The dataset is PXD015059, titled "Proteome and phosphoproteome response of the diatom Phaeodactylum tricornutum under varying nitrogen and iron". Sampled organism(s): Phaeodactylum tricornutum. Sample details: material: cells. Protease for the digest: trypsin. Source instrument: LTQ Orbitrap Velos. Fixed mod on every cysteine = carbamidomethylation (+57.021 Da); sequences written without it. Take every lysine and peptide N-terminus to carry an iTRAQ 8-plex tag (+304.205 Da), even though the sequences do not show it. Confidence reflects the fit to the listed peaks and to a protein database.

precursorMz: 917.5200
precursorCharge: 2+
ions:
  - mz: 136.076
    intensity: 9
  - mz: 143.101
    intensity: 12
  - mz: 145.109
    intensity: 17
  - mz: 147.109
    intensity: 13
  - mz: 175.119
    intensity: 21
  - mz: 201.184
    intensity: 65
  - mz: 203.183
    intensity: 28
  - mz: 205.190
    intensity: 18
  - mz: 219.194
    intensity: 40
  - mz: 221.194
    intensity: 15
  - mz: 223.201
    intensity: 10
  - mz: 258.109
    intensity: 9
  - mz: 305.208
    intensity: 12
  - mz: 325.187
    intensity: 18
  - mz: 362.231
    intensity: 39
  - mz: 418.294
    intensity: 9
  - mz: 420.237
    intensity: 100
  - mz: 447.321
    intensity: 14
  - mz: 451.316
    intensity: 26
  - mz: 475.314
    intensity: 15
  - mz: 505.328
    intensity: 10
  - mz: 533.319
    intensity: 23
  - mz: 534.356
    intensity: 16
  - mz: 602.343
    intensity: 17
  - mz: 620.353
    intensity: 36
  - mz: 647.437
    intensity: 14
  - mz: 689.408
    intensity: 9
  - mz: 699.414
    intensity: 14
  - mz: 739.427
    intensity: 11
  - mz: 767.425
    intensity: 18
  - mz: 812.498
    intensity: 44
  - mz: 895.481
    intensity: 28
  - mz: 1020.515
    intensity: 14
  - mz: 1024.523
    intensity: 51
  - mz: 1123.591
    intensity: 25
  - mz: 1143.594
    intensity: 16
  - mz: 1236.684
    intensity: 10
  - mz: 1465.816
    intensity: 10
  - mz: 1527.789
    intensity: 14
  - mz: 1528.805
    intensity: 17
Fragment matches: y1 = 451.316, b1 = 420.237, b2 = 533.319, b3 = 620.353, b4 = 767.425, b5 = 895.481, b6 = 1024.523, b7 = 1123.591, b8 = 1236.684, y2-CH4SO = 534.356, y3-CH4SO = 647.437, b3-H2O = 602.343, a2 = 505.328, a4 = 739.427
Proposed peptide: DLSFQEVLM[Oxidation]K, very high, 99%
PTMs: oxidation on M9
Monoisotopic mass: 1833.0167 Da
Precursor mass error: +4.7 ppm
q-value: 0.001
Protein match: Peptidase C14 caspase domain-containing protein (PTTT1_LOCUS21408, A0A8J9T2N6)
Position in protein: 68-77
Protein's organism: Phaeodactylum tricornutum
Stretches of unproven order: none